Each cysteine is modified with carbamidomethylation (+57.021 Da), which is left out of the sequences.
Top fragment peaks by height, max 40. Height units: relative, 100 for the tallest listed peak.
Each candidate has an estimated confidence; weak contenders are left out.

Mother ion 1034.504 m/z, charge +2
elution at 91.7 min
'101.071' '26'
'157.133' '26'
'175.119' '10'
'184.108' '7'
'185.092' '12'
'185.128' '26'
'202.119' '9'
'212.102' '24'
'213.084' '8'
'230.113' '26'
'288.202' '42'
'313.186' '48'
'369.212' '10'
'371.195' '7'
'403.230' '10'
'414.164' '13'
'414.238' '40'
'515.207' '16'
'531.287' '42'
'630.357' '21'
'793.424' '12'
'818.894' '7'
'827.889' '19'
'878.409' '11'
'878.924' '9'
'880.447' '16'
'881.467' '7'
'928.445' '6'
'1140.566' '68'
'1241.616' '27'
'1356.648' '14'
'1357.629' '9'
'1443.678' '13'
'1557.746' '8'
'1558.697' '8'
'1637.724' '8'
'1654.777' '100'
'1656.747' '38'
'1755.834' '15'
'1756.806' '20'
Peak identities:
175.119 y1 +R
288.202 y2 +L
403.230 y3 +D
531.287 y5 +GA
630.357 y6 +V
793.424 y7 +Y
880.447 y8 +S
1140.566 y10 +PY
1241.616 y11 +T
1356.648 y12 +D
1443.678 y13 +S
1557.746 y14 +N
1654.777 y15 +P
827.889 y15^2
1755.834 y16 +T
878.409 y16^2
185.128 b2 +AI
313.186 b3 +Q
414.238 b4 +T
928.445 b9
1637.724 y15-NH3
818.894 y15-H2O^2
157.133 a2
184.108 int PN-CO
202.119 int QT-CO
212.102 int PN
230.113 int QT
414.164 int YSY
515.207 int PNSDT
101.071 imm. Q
Call: AIQTPNSDTPYSYVGADLR - almost certain
PTMs: none; Molecular formula: C90H138N24O32; Bonds covered: 15 of 18; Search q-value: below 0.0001; Precursor neutral mass: 2066.993 Da; Residues the ladder does not order: A1-I2, P10-Y11, G15-A16

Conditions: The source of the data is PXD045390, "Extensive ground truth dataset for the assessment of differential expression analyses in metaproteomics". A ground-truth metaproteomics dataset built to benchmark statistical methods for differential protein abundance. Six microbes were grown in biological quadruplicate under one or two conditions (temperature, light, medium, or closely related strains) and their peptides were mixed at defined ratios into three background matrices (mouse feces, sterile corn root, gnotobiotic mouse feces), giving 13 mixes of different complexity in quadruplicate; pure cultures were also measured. Digest: trypsin. Acquisition details: instrument Orbitrap Exploris 480, fragmentation HCD.